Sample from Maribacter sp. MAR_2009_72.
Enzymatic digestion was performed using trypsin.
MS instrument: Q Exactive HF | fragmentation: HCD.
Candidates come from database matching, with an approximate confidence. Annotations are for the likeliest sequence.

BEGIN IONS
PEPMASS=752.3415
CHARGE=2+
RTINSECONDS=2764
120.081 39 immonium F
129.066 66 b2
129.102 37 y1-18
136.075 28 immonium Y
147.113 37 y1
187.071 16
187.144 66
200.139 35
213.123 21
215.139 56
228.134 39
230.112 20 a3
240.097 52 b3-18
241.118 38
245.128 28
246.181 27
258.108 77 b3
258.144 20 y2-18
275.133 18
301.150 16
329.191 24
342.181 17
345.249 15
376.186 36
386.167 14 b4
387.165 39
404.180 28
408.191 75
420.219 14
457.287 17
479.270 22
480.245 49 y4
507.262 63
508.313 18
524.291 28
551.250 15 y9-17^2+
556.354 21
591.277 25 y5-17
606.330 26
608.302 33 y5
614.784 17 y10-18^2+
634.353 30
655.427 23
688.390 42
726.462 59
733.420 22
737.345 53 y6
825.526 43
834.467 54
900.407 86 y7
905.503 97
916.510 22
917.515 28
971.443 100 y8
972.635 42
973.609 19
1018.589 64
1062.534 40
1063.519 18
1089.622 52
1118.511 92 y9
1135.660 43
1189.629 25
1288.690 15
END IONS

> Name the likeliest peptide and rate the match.
GAEQFAYEQGFEK 99%
Probable second peptide in the scan: GETQALATVTLGTSR/2 at m/z 752.90, with 187.071 -> b2; 420.219 -> y4; 634.353 -> y6; 733.420 -> y7; 834.467 -> y8; 905.503 -> y9; 1018.589 -> y10; 1089.622 -> y11